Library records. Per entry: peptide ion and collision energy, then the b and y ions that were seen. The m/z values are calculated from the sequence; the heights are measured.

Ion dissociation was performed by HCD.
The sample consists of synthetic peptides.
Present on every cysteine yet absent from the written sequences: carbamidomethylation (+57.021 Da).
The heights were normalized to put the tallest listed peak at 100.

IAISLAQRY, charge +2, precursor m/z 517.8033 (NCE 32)
{182.081, 27} "y1+"
{185.128, 42} "b2+"
{298.213, 4} "b3+"
{338.182, 3} "y2+"
{385.245, 6} "b4+"
{425.743, 2} "y7++"
{427.266, 1} "b8++"
{466.241, 9} "y3+"
{537.278, 35} "y4+"
{650.362, 29} "y5+"
{737.394, 100} "y6+"
{850.478, 52} "y7+"
{853.525, 1} "b8+"
{921.515, 31} "y8+"

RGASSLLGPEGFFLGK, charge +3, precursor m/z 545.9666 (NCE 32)
{147.113, 3} "y1+"
{204.134, 15} "y2+"
{286.661, 2} "b6++"
{317.218, 8} "y3+"
{343.203, 2} "b7++"
{371.714, 1} "b8++"
{447.740, 50} "y8++"
{459.231, 24} "b5+"
{464.287, 10} "y4+"
{476.250, 10} "y9++"
{513.272, 1} "b11++"
{572.315, 100} "b6+"
{611.355, 5} "y5+"
{668.377, 29} "y6+"
{685.399, 32} "b7+"
{742.421, 33} "b8+"
{797.419, 18} "y7+"
{894.472, 19} "y8+"
{951.493, 26} "y9+"
{1025.537, 1} "b11+"
{1064.578, 2} "y10+"

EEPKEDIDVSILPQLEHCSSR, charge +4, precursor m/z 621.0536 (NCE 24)
{259.092, 5} "b2+"
{371.842, 4} "y9+++"
{409.536, 5} "y10+++"
{508.733, 1} "y8++"
{528.248, 3} "b9++"
{557.259, 100} "y9++"
{571.764, 4} "b10++"
{613.801, 47} "y10++"
{646.273, 3} "y5+"
{670.343, 22} "y11++"
{713.859, 46} "y12++"
{741.707, 16} "y19+++"
{763.393, 8} "y13++"
{775.315, 1} "y6+"
{797.404, 4} "b14++"
{820.907, 4} "y14++"
{841.394, 1} "b7+"
{888.399, 3} "y7+"
{956.421, 11} "b8+"
{1055.489, 3} "b9+"
{1113.511, 6} "y9+"
{1142.521, 3} "b10+"
{1255.605, 1} "b11+"

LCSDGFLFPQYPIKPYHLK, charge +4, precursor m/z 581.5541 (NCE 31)
{147.113, 4} "y1+"
{260.197, 7} "y2+"
{274.122, 6} "b2+"
{329.190, 2} "y5++"
{361.154, 2} "b3+"
{397.256, 3} "y3+"
{461.931, 16} "y11+++"
{476.181, 5} "b4+"
{498.305, 5} "y8++"
{510.954, 4} "y12+++"
{533.202, 7} "b5+"
{560.319, 2} "y4+"
{579.837, 12} "y9++"
{643.866, 5} "y10++"
{657.372, 21} "y5+"
{680.271, 24} "b6+"
{692.393, 100} "y11++"
{726.368, 2} "b18+++"
{765.927, 20} "y12++"
{785.467, 5} "y6+"
{793.355, 13} "b7+"
{822.469, 3} "y13++"
{898.551, 2} "y7+"
{995.604, 31} "y8+"
{1158.667, 13} "y9+"
{1286.726, 1} "y10+"

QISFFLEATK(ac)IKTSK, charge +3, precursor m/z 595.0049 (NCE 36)
{147.113, 31} "y1+"
{234.145, 24} "y2+"
{242.150, 11} "b2+"
{335.193, 40} "y3+"
{459.785, 33} "y8++"
{463.287, 61} "y4+"
{524.306, 34} "y9++"
{576.372, 51} "y5+"
{580.848, 44} "y10++"
{654.382, 12} "y11++"
{746.477, 45} "y6+"
{918.562, 83} "y8+"
{1047.604, 100} "y9+"
{1160.688, 33} "y10+"

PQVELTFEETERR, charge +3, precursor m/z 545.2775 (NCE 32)
{166.114, 6} "y2++"
{175.119, 15} "y1+"
{226.119, 31} "b2+"
{281.159, 4} "y4++"
{325.187, 6} "b3+"
{331.220, 8} "y2+"
{345.680, 3} "y5++"
{410.201, 1} "y6++"
{454.230, 1} "b4+"
{483.736, 2} "y7++"
{534.259, 13} "y8++"
{561.310, 3} "y4+"
{590.801, 22} "y9++"
{655.323, 37} "y10++"
{690.353, 3} "y5+"
{704.857, 100} "y11++"
{768.886, 49} "y12++"

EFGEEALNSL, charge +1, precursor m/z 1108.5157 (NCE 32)
{132.102, 7} "y1+"
{219.134, 16} "y2+"
{277.118, 44} "b2+"
{333.177, 25} "y3+"
{334.140, 89} "b3+"
{463.182, 98} "b4+"
{592.225, 36} "b5+"
{663.262, 100} "b6+"
{776.346, 26} "b7+"
{890.389, 8} "b8+"